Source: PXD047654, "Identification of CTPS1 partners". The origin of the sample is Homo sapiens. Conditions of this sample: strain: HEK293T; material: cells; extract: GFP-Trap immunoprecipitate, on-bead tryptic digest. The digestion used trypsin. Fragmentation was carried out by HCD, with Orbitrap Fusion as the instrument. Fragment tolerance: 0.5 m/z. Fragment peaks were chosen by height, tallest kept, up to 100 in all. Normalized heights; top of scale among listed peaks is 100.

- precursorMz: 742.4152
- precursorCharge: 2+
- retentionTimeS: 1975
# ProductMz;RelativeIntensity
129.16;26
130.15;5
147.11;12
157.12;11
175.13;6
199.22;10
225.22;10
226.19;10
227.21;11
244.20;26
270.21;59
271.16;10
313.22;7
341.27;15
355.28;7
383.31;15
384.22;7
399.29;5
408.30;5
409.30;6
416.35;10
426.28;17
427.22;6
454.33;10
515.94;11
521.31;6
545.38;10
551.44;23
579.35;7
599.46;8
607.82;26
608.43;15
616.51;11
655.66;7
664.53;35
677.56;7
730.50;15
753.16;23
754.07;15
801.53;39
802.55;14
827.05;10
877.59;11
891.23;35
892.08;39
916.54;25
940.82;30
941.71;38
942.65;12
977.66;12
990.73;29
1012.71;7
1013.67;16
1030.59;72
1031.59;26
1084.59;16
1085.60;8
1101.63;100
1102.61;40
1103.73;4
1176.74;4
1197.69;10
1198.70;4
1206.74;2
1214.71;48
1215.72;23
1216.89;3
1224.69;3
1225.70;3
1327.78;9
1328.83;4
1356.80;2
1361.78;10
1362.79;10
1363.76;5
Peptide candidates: {"GVILANDANAERLK": 0.99}
Elemental formula: C63H110N20O21; Monoisotopic mass: 1482.8154 Da; Error: +0.3 ppm; Matched intensity: 60%; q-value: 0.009; Protein match: 28S rRNA (cytosine(4447)-C(5))-methyltransferase (NOP2, P46087); Species: Homo sapiens; Specificity: one end was not made by the enzyme
What each peak is:
  147.11 y1
  416.35 y3
  545.38 y4
  616.51 y5
  730.50 y6
  801.53 y7
  916.54 y8
  1030.59 y9
  515.94 y9++
  1101.63 y10
  1214.71 y11
  607.82 y11++
  1327.78 y12
  664.53 y12++
  157.12 b2
  270.21 b3
  383.31 b4
  454.33 b5
  1224.69 b12
  399.29 y3-NH3
  1012.71 y9-H2O
  1084.59 y10-NH3
  1197.69 y11-NH3
  1206.74 b12-H2O
  355.28 a4
  426.28 a5
  129.16 a2 or y1-H2O
  551.44 b6-NH3 or y10++
  802.55 y7 isotope
  1031.59 y9 isotope
  1085.60 y10-NH3 isotope
  1102.61 y10 isotope
  1198.70 y11-NH3 isotope
  1215.72 y11 isotope
  1328.83 y12 isotope